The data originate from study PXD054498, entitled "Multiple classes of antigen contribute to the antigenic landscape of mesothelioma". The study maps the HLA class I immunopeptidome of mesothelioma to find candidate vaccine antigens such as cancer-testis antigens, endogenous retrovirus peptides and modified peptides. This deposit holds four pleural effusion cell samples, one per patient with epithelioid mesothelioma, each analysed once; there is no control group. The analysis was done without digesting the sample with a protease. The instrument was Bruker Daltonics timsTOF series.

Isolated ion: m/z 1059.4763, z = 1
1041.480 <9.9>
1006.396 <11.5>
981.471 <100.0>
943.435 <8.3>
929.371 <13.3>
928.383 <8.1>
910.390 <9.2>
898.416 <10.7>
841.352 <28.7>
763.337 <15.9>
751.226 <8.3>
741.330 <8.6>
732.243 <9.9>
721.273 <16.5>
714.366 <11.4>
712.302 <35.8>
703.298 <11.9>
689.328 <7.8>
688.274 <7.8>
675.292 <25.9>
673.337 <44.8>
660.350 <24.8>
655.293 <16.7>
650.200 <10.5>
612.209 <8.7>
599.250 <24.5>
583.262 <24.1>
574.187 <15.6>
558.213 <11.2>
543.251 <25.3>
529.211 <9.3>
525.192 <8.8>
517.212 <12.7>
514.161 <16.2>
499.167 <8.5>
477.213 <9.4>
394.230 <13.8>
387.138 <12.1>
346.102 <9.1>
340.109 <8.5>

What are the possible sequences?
{"GEAEPVEESL": 0.99}

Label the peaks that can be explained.
b4 at 387.138 | y4 at 477.213 | b6 at 583.262 | y6 at 673.337 | b7 at 712.302 | b8 at 841.352 | b9-H2O at 910.390 | b9 at 928.383 | parent-H2O at 1041.480